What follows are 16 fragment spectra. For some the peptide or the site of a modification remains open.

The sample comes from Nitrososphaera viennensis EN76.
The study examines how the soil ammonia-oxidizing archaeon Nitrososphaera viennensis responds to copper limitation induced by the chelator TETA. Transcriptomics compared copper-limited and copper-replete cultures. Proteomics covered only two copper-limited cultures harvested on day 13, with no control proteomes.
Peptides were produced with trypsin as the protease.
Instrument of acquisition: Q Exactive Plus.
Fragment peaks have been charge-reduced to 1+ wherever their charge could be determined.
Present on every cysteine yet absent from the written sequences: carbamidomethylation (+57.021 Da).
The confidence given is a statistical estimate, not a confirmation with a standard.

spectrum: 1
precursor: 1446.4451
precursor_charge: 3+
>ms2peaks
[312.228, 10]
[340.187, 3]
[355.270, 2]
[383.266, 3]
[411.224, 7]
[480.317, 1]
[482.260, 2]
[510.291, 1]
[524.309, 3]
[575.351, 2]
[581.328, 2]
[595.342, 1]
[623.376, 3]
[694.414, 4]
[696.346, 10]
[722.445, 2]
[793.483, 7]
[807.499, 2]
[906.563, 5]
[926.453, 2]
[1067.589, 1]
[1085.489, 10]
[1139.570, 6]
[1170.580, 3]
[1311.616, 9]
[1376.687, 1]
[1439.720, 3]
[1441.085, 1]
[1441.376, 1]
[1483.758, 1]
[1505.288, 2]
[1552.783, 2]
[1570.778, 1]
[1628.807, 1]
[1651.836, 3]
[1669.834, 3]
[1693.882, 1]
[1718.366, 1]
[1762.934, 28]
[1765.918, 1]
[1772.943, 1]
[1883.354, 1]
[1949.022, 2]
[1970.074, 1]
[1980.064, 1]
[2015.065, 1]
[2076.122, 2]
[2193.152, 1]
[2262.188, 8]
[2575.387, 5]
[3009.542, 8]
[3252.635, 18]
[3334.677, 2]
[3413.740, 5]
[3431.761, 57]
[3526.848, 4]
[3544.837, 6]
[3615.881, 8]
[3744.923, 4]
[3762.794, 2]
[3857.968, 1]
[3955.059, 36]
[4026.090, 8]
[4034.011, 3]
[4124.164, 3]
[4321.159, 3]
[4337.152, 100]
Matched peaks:
312.228,b3
340.187,int. PLE
355.270,a4
383.266,b4
411.224,int. APLE
480.317,b5
524.309,int. PLEAI
696.346,y6
722.445,b7
793.483,b8
906.563,b9
926.453,y8
1139.570,y10
1311.616,y12
1439.720,y13
1505.288,y27++
1552.783,y14
1762.934,y16
1772.943,y32++
1949.022,y18
2076.122,b19
2262.188,y21
2575.387,b24
3009.542,y27
3334.677,y30
3413.740,y31-H2O
3431.761,y31
3526.848,y32-H2O
3544.837,y32
3615.881,y33
3744.923,y34
3857.968,y35
3955.059,y36
4026.090,y37
Potential peptides:
1. VIVAPLEAIPPIDERYLADALESVPLIKGDNVMVPYFGGR - 90%
Formula: C200H318N48O57S; Bonds covered: 18 of 39; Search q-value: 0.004

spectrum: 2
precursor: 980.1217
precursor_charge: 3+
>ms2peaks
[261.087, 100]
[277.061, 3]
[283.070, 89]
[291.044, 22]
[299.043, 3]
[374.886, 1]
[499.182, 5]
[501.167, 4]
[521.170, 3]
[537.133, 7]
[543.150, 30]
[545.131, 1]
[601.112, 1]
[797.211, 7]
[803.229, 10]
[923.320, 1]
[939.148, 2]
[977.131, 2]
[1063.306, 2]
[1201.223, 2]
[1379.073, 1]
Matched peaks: no ion series assigned
Potential peptides: unknown

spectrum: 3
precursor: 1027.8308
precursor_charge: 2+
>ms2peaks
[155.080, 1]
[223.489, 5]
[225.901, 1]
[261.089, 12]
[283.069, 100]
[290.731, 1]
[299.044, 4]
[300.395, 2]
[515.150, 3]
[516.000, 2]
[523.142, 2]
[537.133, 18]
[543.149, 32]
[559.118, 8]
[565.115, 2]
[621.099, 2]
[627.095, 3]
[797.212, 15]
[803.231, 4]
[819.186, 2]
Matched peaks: no ion series assigned
Potential peptides: no reliable match

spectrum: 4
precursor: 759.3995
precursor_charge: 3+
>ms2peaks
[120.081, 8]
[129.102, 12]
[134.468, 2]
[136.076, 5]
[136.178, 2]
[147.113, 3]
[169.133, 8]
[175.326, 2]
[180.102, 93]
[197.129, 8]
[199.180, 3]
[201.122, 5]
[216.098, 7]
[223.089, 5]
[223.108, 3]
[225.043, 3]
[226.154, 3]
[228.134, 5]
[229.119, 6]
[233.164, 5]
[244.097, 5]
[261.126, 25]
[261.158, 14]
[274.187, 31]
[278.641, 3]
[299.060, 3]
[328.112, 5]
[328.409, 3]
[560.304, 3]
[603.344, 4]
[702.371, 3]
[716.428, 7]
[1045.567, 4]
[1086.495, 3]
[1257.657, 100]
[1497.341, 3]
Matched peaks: no ion series assigned
Potential peptides: none found

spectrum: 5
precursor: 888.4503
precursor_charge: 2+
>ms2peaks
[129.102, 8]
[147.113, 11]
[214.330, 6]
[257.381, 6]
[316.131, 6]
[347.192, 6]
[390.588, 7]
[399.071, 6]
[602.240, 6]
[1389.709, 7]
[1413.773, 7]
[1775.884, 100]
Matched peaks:
129.102,y1-H2O
147.113,y1
316.131,b2
347.192,y3
1389.709,y13
1775.884,p
Potential peptides:
1. EWASTLSGREQLAAEK - 80%

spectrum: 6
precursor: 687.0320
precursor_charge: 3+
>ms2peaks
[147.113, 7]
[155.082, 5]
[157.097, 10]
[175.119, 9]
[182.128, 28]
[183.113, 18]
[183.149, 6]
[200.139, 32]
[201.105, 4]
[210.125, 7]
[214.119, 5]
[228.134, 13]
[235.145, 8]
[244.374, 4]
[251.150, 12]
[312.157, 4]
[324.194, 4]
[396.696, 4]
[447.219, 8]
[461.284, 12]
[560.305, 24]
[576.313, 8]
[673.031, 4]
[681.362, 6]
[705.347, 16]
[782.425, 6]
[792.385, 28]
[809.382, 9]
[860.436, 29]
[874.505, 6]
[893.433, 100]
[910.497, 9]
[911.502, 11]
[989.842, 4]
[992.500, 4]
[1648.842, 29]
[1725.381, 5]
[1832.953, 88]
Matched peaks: no ion series assigned
Potential peptides: unassigned

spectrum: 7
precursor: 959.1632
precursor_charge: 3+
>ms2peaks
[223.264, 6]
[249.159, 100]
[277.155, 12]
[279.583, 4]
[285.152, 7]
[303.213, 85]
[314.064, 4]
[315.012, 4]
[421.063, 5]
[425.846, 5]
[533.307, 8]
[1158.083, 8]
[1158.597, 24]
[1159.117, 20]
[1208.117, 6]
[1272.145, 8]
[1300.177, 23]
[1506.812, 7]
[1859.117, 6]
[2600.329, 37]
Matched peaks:
249.159,a2
277.155,b2
303.213,y2
1158.083,y19++
1300.177,y23++
Potential peptides:
1. YIGGAVGYISYDAIRFWESLPVDKR - 60%

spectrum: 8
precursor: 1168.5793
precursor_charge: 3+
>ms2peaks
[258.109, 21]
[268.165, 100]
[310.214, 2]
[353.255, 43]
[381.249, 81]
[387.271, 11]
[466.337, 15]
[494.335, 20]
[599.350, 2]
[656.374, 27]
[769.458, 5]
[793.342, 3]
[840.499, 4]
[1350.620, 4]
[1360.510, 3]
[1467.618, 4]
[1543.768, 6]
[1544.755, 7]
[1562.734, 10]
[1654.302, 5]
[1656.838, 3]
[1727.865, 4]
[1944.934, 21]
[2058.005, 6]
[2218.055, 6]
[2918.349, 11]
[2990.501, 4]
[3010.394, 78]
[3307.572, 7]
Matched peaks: no ion series assigned
Potential peptides: unknown

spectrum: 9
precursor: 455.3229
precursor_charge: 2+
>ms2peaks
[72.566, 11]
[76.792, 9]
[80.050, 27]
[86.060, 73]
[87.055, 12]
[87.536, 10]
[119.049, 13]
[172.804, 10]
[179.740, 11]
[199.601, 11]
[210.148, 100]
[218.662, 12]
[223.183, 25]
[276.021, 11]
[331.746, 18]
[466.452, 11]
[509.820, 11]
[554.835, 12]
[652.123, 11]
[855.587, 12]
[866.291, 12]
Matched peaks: no ion series assigned
Potential peptides: no reliable match

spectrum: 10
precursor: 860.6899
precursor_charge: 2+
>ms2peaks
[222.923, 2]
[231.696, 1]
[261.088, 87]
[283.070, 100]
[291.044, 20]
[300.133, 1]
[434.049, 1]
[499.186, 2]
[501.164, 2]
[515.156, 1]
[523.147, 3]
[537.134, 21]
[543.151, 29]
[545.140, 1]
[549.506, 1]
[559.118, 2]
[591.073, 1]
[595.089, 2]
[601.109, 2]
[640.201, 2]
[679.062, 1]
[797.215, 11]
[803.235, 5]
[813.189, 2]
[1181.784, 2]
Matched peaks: no ion series assigned
Potential peptides: no reliable match

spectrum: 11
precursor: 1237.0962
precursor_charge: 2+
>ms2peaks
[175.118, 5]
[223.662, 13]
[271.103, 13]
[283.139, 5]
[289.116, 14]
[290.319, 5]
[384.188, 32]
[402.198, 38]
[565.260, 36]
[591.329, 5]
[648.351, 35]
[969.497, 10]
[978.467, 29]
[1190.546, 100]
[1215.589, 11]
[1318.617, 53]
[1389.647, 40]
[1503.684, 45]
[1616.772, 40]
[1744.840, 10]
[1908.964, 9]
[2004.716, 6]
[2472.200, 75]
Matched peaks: no ion series assigned
Potential peptides: no confident match

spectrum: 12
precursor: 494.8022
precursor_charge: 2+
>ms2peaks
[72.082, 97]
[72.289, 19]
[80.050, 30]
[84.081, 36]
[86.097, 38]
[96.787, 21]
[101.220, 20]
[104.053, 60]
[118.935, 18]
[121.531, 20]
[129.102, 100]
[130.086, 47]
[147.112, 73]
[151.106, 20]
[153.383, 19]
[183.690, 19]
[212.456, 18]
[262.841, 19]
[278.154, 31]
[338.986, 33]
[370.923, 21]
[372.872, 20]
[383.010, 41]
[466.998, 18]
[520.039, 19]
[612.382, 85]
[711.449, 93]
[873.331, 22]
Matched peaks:
72.082,immonium V
84.081,immonium K-NH3
86.097,immonium L/I
104.053,immonium M
129.102,y1-H2O
130.086,y1-NH3
147.112,y1
278.154,y2
612.382,b5
711.449,b6
Potential peptides:
1. RLQTIVMK - 65%

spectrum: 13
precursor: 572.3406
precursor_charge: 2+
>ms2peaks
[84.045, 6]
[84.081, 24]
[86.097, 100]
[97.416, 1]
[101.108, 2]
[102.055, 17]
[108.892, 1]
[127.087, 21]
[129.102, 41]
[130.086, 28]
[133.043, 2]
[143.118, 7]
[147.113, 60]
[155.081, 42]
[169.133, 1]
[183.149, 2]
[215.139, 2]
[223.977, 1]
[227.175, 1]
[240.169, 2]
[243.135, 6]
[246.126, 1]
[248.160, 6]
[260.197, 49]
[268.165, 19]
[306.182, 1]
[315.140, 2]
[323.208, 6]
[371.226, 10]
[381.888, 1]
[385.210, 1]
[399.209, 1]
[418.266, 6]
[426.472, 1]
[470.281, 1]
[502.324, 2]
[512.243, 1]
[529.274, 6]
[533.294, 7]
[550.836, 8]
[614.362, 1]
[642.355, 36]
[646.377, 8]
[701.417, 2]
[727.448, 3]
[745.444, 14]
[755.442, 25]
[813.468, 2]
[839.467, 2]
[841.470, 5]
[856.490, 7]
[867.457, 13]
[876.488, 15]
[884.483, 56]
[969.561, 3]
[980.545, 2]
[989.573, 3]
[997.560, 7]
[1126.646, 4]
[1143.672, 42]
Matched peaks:
84.045,immonium E-H2O
84.081,immonium K-NH3
86.097,immonium L/I
101.108,a1
102.055,immonium E
129.102,y1-H2O
130.086,y1-NH3
147.113,y1
215.139,int. EL-CO
227.175,int. LI
243.135,int. EL
260.197,y2
502.324,y4
614.362,a5
642.355,b5
856.490,a7
867.457,b7-NH3
884.483,b7
980.545,b8-NH3
997.560,b8
1143.672,p
Potential peptides:
1. KERVEELIK - 15%
2. KERVELEIK - 10%
Two adjacent residues could be the other way round.

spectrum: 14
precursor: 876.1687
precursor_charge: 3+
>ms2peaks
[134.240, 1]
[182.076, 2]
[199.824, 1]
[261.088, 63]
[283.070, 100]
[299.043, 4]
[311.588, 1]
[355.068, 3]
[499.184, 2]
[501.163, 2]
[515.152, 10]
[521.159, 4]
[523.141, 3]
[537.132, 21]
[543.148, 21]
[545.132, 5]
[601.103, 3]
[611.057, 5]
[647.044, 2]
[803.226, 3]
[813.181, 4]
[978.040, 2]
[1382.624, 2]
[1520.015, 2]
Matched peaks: no ion series assigned
Potential peptides: unassigned

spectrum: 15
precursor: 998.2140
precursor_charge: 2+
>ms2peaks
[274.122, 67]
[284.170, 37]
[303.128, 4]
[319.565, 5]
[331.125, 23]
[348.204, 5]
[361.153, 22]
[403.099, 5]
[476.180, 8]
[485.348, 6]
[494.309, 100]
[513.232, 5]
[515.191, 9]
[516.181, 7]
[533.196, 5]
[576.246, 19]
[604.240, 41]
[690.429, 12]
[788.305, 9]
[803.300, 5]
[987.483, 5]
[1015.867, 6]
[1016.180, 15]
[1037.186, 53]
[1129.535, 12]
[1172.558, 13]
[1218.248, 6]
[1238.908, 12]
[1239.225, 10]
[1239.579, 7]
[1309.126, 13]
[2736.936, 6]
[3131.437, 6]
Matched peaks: no ion series assigned
Potential peptides: unknown

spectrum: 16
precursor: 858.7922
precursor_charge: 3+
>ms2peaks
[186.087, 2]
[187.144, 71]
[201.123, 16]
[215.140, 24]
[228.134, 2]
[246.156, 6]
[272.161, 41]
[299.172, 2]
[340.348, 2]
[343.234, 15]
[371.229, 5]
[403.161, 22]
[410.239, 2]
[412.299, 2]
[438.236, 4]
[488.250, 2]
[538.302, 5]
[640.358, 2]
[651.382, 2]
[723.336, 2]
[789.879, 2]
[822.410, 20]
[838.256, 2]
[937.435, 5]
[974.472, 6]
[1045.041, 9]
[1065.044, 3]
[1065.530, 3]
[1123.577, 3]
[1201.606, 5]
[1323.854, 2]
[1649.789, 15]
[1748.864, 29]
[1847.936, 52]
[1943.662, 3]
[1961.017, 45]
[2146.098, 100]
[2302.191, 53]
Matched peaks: no ion series assigned
Potential peptides: unassigned